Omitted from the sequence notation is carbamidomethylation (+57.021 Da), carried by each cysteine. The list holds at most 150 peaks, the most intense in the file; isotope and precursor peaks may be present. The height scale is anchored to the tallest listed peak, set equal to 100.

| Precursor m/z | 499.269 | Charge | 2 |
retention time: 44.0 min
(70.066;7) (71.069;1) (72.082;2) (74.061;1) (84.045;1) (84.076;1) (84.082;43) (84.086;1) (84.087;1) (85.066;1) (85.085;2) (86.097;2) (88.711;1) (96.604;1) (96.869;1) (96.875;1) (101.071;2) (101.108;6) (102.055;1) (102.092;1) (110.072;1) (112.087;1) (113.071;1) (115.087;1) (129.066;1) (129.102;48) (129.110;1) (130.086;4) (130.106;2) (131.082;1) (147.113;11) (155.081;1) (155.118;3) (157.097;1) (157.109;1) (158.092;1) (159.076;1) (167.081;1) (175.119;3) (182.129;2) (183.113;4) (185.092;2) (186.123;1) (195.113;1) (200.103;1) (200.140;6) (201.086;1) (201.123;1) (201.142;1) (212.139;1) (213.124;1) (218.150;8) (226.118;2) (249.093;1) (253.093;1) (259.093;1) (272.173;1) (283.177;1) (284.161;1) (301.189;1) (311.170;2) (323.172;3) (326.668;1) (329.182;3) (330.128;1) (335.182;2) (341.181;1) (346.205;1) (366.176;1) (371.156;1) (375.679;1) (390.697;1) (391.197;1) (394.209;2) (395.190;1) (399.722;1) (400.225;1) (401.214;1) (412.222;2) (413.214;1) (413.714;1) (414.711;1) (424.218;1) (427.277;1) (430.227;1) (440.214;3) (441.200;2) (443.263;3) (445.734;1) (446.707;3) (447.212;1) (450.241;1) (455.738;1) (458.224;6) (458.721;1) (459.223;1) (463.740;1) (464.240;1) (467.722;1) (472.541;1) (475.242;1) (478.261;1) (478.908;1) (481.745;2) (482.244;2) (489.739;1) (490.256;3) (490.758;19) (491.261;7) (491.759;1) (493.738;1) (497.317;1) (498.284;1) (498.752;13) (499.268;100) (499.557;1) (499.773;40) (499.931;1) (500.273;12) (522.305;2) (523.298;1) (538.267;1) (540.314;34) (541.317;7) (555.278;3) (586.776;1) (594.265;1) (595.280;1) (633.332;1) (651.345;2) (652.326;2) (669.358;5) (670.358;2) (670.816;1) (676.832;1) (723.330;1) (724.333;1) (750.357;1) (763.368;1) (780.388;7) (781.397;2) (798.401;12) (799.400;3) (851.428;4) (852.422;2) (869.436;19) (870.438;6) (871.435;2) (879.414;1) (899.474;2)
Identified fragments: 147.11 (y1 +K) | 218.15 (y2 +A) | 346.21 (y3 +Q) | 443.26 (y4 +P) | 540.31 (y5 +P) | 669.36 (y6 +E) | 335.18 (y6++) | 798.40 (y7 +E) | 869.44 (y8 +A) | 200.14 (b2 +KA) | 329.18 (b3 +E) | 458.22 (b4 +E) | 555.28 (b5 +P) | 652.33 (b6 +P) | 326.67 (b6++) | 780.39 (b7 +Q) | 390.70 (b7++) | 851.43 (b8 +A) | 129.10 (y1-H2O) | 130.09 (y1-NH3) | 201.12 (y2-NH3) | 651.35 (y6-H2O) | 182.13 (b2-H2O) | 183.11 (b2-NH3) | 311.17 (b3-H2O) | 440.21 (b4-H2O) | 441.20 (b4-NH3) | 763.37 (b7-NH3) | 101.11 (a1) | 301.19 (a3) | 430.23 (a4) | 490.76 (p-NH3++) | 499.27 (p++) | 195.11 (int. PP) | 200.10 (int. QA) | 201.09 (int. AE) | 226.12 (int. PQ) | 259.09 (int. EE) | 323.17 (int. PPQ) | 330.13 (int. AEE) | 394.21 (int. PPQA) | 70.07 (P immonium) | 84.05 (E-H2O immonium) | 84.08 (K-NH3 immonium) | 101.07 (Q immonium) | 102.06 (E immonium) | 71.07 (P immonium iso1) | 130.11 (y1-H2O iso1) | 201.14 (b2 iso1) | 391.20 (b7++ iso1) | 459.22 (b4 iso1) | 491.26 (p-NH3++ iso1) | 491.76 (p-NH3++ iso2) | 499.77 (p++ iso1) | 500.27 (p++ iso2) | 541.32 (y5 iso1) | 670.36 (y6 iso1) | 781.40 (b7 iso1) | 799.40 (y7 iso1) | 870.44 (y8 iso1) | 871.44 (y8 iso2)
Leading candidate: KAEEPPQAK
Estimated confidence: 99%
PTMs: none; Elemental formula: C43H72N12O15; Share of listed intensity explained: 84%; Cleavages seen: 8 of 8; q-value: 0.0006; Stretches of unproven order: none

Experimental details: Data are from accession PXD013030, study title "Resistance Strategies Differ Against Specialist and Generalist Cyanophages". Recorded for this sample: organism: Synechococcus; treatment: cyanophage infection. Proteolysis was carried out with trypsin. Data were collected with HCD fragmentation on Q Exactive.